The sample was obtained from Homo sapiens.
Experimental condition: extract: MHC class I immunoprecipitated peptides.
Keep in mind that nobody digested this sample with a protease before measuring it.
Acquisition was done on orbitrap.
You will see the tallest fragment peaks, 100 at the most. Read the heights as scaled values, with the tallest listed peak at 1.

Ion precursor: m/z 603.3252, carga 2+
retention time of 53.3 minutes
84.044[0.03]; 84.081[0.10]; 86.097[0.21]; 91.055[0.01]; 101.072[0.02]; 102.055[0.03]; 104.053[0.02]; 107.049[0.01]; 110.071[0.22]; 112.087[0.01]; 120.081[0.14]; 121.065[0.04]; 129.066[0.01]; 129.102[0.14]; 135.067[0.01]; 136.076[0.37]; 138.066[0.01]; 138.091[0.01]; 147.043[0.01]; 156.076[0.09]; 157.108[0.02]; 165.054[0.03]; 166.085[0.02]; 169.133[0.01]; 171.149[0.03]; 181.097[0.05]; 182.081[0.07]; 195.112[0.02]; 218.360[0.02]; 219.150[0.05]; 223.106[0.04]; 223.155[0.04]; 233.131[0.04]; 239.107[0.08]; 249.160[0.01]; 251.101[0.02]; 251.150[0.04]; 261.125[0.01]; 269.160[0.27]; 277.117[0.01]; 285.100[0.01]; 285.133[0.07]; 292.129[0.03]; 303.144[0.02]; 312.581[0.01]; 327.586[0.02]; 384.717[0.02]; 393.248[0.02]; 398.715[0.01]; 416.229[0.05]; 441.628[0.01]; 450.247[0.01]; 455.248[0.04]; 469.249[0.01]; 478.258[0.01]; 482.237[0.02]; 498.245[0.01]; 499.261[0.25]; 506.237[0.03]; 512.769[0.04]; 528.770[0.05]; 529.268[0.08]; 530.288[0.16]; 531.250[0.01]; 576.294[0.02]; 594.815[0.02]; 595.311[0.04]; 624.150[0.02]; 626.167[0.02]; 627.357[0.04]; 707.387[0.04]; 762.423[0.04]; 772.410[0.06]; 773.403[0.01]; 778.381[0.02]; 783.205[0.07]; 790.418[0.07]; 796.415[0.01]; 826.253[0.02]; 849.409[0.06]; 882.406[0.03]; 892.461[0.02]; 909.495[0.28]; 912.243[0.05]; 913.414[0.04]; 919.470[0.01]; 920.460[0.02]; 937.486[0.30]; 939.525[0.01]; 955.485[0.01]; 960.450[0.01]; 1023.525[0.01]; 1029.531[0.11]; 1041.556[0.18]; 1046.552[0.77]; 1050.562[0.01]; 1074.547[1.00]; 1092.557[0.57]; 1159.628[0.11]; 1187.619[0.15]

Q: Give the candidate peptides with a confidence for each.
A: RVQDKYFHI
Certainty: 0.99

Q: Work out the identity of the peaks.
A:
  84.04 Q-NH3 immonium
  84.08 K-NH3 immonium
  86.10 L/I immonium
  101.07 Q immonium
  110.07 H immonium
  112.09 R-NH3 immonium
  120.08 F immonium
  136.08 Y immonium
  251.15 y2-H2O
  269.16 y2
  285.13 internal FH
  416.23 y3
  469.25 b7++
  482.24 b4-NH3
  499.26 b4
  528.77 b8-H2O++
  529.27 b8-NH3++
  576.29 internal KYFH
  594.82 prec-NH3++
  627.36 b5
  707.39 y5
  762.42 a6
  772.41 b6-H2O
  790.42 b6
  909.50 a7
  919.47 b7-H2O
  920.46 b7-NH3
  937.49 b7
  1046.55 a8
  1074.55 b8

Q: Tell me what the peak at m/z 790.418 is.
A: That's b6 at m/z 790.418, in other words the first 6 residues (RVQDKY), charge 1+.

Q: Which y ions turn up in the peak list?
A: y2, y3 and y5.

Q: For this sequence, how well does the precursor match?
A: Expected m/z 603.3249; deviation +0.5 ppm.